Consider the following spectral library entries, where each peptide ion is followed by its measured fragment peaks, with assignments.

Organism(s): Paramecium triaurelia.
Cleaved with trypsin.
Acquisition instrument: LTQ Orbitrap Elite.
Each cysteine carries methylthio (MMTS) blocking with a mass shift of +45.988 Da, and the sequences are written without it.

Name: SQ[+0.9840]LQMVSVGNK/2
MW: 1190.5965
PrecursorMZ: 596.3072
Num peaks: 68
101.071 6 imm. Q
126.054 4
129.100 9
131.118 7
136.075 3
141.103 4
147.107 5
154.050 5
169.097 7
171.077 7
187.112 2
189.087 47 a2
195.113 1
203.121 1
217.082 100 b2
226.124 5
228.135 1
242.150 33 internal LQ
244.152 6
261.153 7 y2
279.145 6
283.138 4
297.156 2
310.177 1
312.155 3 b3-H2O
318.175 27 y3
323.205 1
325.187 1
330.164 20 b3
341.216 11
347.192 7
353.182 3
359.173 2 internal QMV
371.191 2 internal Q[+0.9840]LQ
373.190 5 internal LQM
411.172 2
417.246 12 y4
422.721 10 y8-H2O++
431.726 3 y8++
438.271 28
446.204 1 internal QMVS
458.222 10 b4
469.239 1
472.244 2
479.755 3 y9-NH3++
488.268 5 y9++
496.241 2
504.278 41 y5
510.240 1
513.266 2
561.817 7
575.317 3
589.266 5 b5
603.347 33 y6
688.332 1 b6
712.367 1
717.362 2 y7-NH3
734.387 60 y7
755.409 8
797.457 3
815.470 2
845.421 17 y8-NH3
862.446 34 y8
896.525 2
940.490 2
958.505 2 y9-NH3
975.530 25 y9
1025.571 4
How sure: confident

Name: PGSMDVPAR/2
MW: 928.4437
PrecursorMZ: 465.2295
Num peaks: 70
110.072 3
113.075 1
115.084 2
120.081 1
125.072 2
127.087 13 a2
129.102 3
136.076 1
141.084 1
143.090 2
147.114 2
155.082 37 b2
158.093 2 y1-NH3
167.082 1
169.089 3
173.091 2
175.120 14 y1
184.109 6
191.085 3 internal SM-CO
201.119 4
212.104 15
214.119 2 a3
219.080 1 internal SM
224.104 4 b3-H2O
242.114 30 b3
279.147 1
286.635 3
288.203 2
297.156 5
306.160 7
326.181 11 y3-NH3
331.177 1
334.108 2 internal SMD
343.209 35 y3
345.158 4 a4
355.142 3 b4-H2O
360.168 3
365.155 1
373.152 4 b4
379.187 2 y7-H2O++
400.162 2
407.699 2 y8-H2O++
417.214 2
421.688 1
424.180 3
430.198 2
435.203 9
442.275 55 y4
447.209 2
451.214 3
456.225 16 parent-H2O++
457.195 7
470.172 5 b5-H2O
488.183 17 b5
530.325 2
557.306 34 y5
569.239 1 b6-H2O
572.263 11
587.253 2 b6
688.347 19 y6
702.374 2
719.332 13
729.313 1
731.432 2
757.366 2 y7-H2O
775.379 43 y7
814.389 6 y8-H2O
832.399 100 y8
842.378 1
844.343 3
How sure: confident